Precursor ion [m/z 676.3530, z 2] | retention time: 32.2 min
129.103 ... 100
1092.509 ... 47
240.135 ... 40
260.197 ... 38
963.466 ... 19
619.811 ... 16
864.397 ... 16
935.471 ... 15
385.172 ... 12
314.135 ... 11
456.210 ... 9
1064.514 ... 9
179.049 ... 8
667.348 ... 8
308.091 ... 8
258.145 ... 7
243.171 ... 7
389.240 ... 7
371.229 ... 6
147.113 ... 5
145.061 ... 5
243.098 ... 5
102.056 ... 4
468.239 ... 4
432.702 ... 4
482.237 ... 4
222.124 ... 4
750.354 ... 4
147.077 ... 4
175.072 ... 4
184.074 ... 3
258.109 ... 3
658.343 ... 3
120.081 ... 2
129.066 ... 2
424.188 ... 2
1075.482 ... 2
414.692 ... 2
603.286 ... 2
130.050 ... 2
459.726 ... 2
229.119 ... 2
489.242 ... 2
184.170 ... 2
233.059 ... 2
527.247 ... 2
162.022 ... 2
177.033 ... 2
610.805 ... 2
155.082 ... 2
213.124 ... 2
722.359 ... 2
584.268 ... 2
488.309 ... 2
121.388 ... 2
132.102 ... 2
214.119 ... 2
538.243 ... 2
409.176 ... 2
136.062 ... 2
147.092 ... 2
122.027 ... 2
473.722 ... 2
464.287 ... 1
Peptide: SSTGRNFNVEKI, almost certain
PTMs: none; Chemical formula: C57H94N18O20; Calculated monoisotopic mass: 1350.6892 Da; Backbone bonds with an ion: 8 of 11; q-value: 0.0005; Measured neutral mass: 1350.691 Da; Residues whose order the peaks leave open: T3-R5
Assignments: {"y1": 132.102, "y2": 260.197, "y3": 389.240, "y4": 488.309, "b2": 175.072, "b5": 489.242, "b6": 603.286, "b7": 750.354, "b8": 864.397, "b8(2+)": 432.702, "b9": 963.466, "b9(2+)": 482.237, "b10": 1092.509, "b11(2+)": 610.805, "y2-NH3": 243.171, "y3-H2O": 371.229, "b3-H2O": 258.109, "b8-NH3(2+)": 424.188, "b9-NH3(2+)": 473.722, "b10-NH3": 1075.482, "b10-NH3(2+)": 538.243, "a2": 147.077, "a7": 722.359, "a9": 935.471, "a10": 1064.514, "prec-H2O(2+)": 667.348, "Imm-E": 102.056, "Imm-F": 120.081}

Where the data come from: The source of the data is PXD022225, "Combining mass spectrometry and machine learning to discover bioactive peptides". The sample was sourced from Mus musculus. Sample conditions: material: liver; strain: C57BL/KS; genotype: Lepr db/+; health: lean control; time: age 15 weeks. The peptides were analyzed without enzymatic digestion. Fragmentation mode: HCD.